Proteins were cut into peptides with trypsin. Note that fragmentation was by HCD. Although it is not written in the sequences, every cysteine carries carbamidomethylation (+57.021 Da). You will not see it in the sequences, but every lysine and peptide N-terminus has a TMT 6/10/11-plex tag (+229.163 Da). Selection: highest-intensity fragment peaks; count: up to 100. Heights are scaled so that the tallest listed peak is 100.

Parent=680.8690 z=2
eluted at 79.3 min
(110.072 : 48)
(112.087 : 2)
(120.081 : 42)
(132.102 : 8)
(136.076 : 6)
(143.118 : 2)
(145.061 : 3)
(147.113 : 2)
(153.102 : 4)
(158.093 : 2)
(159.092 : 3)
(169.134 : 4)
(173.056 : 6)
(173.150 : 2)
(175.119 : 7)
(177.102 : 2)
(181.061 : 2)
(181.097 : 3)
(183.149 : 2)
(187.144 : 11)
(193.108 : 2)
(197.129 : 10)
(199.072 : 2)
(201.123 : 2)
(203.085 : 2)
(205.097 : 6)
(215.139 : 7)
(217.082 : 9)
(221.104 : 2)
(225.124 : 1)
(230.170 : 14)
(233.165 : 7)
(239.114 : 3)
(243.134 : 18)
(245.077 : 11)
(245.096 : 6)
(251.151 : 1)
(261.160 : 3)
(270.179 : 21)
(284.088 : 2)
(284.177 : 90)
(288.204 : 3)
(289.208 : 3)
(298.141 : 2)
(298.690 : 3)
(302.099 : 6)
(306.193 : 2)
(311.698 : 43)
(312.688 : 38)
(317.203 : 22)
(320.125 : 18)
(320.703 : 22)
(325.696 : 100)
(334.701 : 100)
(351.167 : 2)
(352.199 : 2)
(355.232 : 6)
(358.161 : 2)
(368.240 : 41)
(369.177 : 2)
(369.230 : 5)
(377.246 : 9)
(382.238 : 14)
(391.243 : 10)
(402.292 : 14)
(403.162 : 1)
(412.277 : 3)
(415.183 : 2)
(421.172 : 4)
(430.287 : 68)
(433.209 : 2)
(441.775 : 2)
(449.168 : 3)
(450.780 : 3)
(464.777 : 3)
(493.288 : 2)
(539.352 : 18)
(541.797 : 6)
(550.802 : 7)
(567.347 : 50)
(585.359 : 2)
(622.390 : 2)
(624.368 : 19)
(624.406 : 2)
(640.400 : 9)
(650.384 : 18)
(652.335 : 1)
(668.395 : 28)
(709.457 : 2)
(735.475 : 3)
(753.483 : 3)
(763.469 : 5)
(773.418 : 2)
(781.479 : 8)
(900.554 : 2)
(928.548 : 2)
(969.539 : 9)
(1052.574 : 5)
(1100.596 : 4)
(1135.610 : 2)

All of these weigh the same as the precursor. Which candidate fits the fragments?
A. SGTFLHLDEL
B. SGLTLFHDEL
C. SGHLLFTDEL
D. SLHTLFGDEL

SLHTLFGDEL (D). Series b and y, matched ions: 5 for A, 5 for B, 7 for C and 12 for D.

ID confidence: 99%
Fragment annotation:
110.072 Imm-H
120.081 Imm-F
132.102 y1+
230.170 whole tag
243.134 y2-H2O+
284.088 int. GDE-H2O
289.208 a1+
302.099 int. GDE
317.203 b1+
320.125 int. FGD
352.199 int. LHT
358.161 y3-H2O+
382.238 b5-H2O++
391.243 b5++
402.292 a2+
412.277 b2-H2O+
415.183 y4-H2O+
430.287 b2+
433.209 int. LFGD
449.168 int. FGDE
464.777 b6++
493.288 b7++
539.352 a3+
541.797 b8-H2O++
550.802 b8++
567.347 b3+
640.400 a4+
650.384 b4-H2O+
668.395 b4+
753.483 a5+
763.469 b5-H2O+
781.479 b5+
900.554 a6+
928.548 b6+
1100.596 b8+